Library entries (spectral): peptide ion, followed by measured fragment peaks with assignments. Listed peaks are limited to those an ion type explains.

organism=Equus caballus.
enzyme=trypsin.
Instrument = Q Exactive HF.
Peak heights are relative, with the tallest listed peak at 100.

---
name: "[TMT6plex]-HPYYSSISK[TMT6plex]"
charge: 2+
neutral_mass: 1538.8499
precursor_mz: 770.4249
x: [110.0715, 136.0757, 230.1700, 233.1282, 261.1231, 339.2339, 367.2287, 376.2753, 424.1855, 463.3071, 576.3913, 598.2502, 599.3490, 627.3444, 663.4231, 750.4557, 762.4117, 790.4081, 913.5184, 1076.5863, 1155.6266, 1173.6344]
rel: [3, 2, 100, 7, 7, 33, 61, 10, 3, 21, 7, 2, 2, 4, 8, 14, 2, 3, 11, 8, 3, 45]
ann: ["imm H", "imm Y", "cleaved tag", "PY-CO internal", "PY internal", "a1", "b1", "y1", "PYY internal", "y2", "y3", "PYYSS internal", "a3", "b3", "y4", "y5", "a4", "b4", "y6", "y7", "y8-H2O", "y8"]
Probability correct: 0.99